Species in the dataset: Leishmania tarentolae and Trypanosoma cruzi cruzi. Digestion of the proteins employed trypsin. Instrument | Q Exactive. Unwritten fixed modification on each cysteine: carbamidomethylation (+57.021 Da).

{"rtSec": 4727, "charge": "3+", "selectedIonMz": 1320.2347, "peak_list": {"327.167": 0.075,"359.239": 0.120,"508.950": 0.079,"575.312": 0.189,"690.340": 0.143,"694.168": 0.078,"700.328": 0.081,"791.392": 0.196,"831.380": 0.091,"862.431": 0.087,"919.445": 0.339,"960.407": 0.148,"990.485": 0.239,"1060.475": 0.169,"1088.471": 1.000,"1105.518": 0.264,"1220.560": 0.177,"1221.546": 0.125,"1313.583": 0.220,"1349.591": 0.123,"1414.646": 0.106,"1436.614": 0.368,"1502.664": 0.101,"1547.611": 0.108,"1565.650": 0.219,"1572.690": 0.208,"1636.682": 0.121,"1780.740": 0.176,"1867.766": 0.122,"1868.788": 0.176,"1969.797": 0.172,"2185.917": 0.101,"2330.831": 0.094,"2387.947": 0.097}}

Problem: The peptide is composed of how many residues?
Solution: Residue count: 39.

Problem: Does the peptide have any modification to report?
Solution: No, none.

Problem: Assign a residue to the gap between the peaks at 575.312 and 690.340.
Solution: The difference is 115.028, which corresponds to aspartate (D), residue mass 115.027.

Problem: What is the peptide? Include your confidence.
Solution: VREGEEMEGAPQTSATTSETSGSAESEDDAGATDSEIAR
ID confidence: secure

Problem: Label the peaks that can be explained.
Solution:
m/z 327.167: int PQT
m/z 359.239: y3
m/z 575.312: y5
m/z 690.340: y6
m/z 700.328: b6
m/z 791.392: y7
m/z 831.380: b7
m/z 862.431: y8
m/z 919.445: y9
m/z 960.407: b8
m/z 990.485: y10
m/z 1060.475: a10
m/z 1088.471: b10
m/z 1105.518: y11
m/z 1220.560: y12
m/z 1313.583: b12
m/z 1349.591: y13
m/z 1414.646: b13
m/z 1436.614: y14
m/z 1565.650: y15
m/z 1572.690: b15
m/z 1636.682: y16
m/z 1780.740: y18
m/z 1867.766: y19